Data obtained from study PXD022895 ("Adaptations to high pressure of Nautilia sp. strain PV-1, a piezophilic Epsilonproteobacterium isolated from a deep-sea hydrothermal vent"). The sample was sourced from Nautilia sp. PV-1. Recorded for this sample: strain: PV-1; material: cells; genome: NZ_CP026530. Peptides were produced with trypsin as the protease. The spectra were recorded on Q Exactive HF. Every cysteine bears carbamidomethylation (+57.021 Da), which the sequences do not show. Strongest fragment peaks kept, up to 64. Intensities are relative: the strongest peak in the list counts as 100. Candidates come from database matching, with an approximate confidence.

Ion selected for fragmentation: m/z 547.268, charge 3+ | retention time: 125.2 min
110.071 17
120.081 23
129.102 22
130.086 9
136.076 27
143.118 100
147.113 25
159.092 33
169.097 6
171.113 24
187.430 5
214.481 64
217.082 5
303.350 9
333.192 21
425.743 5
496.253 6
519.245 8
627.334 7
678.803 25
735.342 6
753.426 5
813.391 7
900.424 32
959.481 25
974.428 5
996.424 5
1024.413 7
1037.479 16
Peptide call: GLIDGFHSGPYYWK
Confidence: very high
Modified residues: none
Calculated monoisotopic mass: 1638.7831 Da
Bond coverage: 8 of 13
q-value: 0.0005
Residues whose order the peaks leave open: G1-L2, D4-F6, G9-Y11
Labelled peaks: y1+ (147.113) | y2+ (333.192) | y3+ (496.253) | y6+ (813.391) | y7+ (900.424) | y8+ (1037.479) | y8++ (519.245) | y11++ (678.803) | y12++ (735.342) | b2+ (171.113) | y1-H2O+ (129.102) | y1-NH3+ (130.086) | a2+ (143.118) | imm H (110.071) | imm F (120.081) | imm Y (136.076) | imm W (159.092)